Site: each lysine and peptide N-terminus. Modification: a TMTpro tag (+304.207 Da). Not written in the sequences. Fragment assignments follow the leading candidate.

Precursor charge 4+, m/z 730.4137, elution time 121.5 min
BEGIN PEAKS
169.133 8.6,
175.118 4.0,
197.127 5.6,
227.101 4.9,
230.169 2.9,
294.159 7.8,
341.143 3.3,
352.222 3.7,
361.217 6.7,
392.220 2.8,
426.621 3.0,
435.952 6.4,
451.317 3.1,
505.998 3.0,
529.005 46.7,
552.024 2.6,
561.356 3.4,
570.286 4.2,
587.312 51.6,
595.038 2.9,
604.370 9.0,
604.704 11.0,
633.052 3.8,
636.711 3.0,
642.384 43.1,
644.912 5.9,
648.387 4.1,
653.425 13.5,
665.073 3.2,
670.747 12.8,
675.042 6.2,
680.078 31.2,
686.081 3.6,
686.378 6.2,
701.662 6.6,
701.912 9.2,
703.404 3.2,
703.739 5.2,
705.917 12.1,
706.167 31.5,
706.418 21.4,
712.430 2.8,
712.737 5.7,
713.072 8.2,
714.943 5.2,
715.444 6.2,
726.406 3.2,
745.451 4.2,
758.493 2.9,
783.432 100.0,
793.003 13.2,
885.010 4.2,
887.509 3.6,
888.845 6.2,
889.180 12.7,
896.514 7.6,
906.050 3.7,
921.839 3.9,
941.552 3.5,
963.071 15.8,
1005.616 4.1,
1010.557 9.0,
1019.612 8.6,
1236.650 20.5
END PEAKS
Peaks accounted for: 175.12 y1 +R; 361.22 y3 +VS; 587.31 y5 +PE; 294.16 y5^2+; 686.38 y6 +V; 783.43 y7 +P; 392.22 y7^2+; 896.51 y8 +L; 1010.56 y9 +N; 1236.65 y11 +PE; 352.22 b3^2+ +RLE; 653.43 b6^2+ +GLK; 435.95 b6^3+; 758.49 b8^2+ +PL; 506.00 b8^3+; 675.04 b12^3+; 712.74 b13^3+ +L; 570.29 y5-NH3; 644.91 b6-NH3^2+; 793.00 b9-H3PO4^2+; 906.05 b11-H3PO4^2+; 963.07 b12-H3PO4^2+; 1019.61 b13-H3PO4^2+; 705.92 p-H3PO4^4+; 169.13 int. PV-CO; 197.13 int. PV; 227.10 int. PE; 341.14 int. PEN; 706.17 p-H3PO4^4+ M+1; 706.42 p-H3PO4^4+ M+2; 713.07 b13^3+ M+1
Shortlist:
* RLEGLKPLS[Phospho]PENLPVPEVSR	very high
Mods: phosphorylation on S9
Molecular formula: C115[13C]14H219N30[15N]4O39P
Monoisotopic mass: 2917.6287 Da
Precursor error: -1.0 ppm
Cleavages seen: 11 of 19
Observed mass: 2917.626 Da

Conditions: Conditions of this sample: fraction: 5. Proteins were digested with trypsin. For these spectra the fragmentation method was HCD.